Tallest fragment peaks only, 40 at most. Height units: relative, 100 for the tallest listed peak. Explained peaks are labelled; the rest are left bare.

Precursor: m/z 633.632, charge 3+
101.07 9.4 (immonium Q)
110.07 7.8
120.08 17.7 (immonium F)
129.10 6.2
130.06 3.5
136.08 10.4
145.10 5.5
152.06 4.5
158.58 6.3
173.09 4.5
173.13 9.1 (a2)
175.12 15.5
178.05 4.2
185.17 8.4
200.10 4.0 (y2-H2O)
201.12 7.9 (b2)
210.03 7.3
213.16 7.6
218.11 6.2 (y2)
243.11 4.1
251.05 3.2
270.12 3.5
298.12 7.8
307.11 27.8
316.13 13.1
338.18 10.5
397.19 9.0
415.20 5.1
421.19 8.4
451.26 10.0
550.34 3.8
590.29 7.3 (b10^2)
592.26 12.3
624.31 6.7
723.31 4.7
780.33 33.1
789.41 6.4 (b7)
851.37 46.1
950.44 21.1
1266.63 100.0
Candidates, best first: {"VTEKETTFNELM[+15.9949]NQQA": 0.90}
Modifications: oxidation on M12; Monoisotopic mass: 1897.8728 Da; Explained intensity: 14%; Bonds covered: 4 of 15; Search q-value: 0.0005; Protein match: Trigger factor (tig, P0A851)

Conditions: The sample originates from Escherichia coli. Sample details: strain: chi1488 (minicell-producing); material: minicells (cell poles); extract: anti-GFP pull-down of MS2-GFP-bound RNA, on-bead tryptic digest. Digested with trypsin. Mass spectrometer: Q Exactive Plus. These are deconvoluted peaks, so an ion of higher charge, the precursor included, can appear at its 1+ m/z.